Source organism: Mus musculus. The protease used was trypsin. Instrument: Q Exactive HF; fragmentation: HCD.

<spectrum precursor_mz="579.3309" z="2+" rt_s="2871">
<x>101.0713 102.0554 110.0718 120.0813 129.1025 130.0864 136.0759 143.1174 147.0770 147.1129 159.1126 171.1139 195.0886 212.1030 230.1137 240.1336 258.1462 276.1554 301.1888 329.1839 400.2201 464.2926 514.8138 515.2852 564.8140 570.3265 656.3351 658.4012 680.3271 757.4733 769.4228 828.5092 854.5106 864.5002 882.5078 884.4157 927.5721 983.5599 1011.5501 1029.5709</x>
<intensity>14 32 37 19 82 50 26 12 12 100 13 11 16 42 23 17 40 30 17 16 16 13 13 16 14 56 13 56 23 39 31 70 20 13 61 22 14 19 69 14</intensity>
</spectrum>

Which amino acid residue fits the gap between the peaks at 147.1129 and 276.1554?
Here the gap is 129.0425, a match for glutamate (E) with its residue mass of 129.0426.

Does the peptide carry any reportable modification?
No, there is none to report.

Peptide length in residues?
Residue count: 9.

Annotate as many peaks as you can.
y1 = 147.1129; y2 = 276.1554; y8²⁺ = 514.8138; b5 = 656.3351; b6 = 769.4228; b7 = 882.5078; b8 = 1011.5501; y1-H2O = 129.1025; y1-NH3 = 130.0864; y2-H2O = 258.1462; b7-H2O = 864.5002; a1 = 102.0554; a2 = 230.1137; a7 = 854.5106; a8 = 983.5599; p-H2O²⁺ = 570.3265; imm Q = 101.0713

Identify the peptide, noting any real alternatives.
EQIRELLEK [90%]; alternatively EELRQLLEK [10%]
More than one sequence is compatible with the scan.

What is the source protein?
TSC22 domain family protein 3 (Tsc22d3, Q9Z2S7), residues 78 to 86.

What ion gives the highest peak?
The identity of the m/z 147.1129 peak is y1: the last residue (K), charge 1+.